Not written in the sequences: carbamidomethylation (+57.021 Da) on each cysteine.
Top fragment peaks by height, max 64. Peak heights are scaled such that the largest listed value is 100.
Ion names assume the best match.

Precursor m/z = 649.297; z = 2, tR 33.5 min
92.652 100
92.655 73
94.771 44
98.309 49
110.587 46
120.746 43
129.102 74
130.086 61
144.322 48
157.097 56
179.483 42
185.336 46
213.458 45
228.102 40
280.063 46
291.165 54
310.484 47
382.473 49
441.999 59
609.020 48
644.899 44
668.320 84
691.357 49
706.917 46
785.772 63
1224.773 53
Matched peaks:
129.102	a2+
130.086	y1-NH3+
157.097	b2+
291.165	y3+
668.320	y6+
Candidate peptides:
* VGGDSDVTFEGSK, probability 90%
Chemical formula: C54H84N14O23
Calculated monoisotopic mass: 1296.5834 Da
Explained intensity: 23%
Bond coverage: 3 of 12
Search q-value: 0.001
Protein: Ubiquitin carboxyl-terminal hydrolase 47 (USP47, A0A671XKR2)
Protein positions: 857-869
Organism: Sparus aurata
Residues whose order the peaks leave open: V1-G2, G3-V7, T8-E10, G11-K13

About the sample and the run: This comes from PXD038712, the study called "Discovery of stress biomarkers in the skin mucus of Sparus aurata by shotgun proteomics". The sample material stems from Sparus aurata. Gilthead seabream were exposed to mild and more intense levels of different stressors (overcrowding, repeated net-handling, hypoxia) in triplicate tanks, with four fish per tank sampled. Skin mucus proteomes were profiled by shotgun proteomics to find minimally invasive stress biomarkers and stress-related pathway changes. Conditions of this sample: material: skin mucus; treatment: hypoxia. Digestion: trypsin. The instrument used was Q Exactive.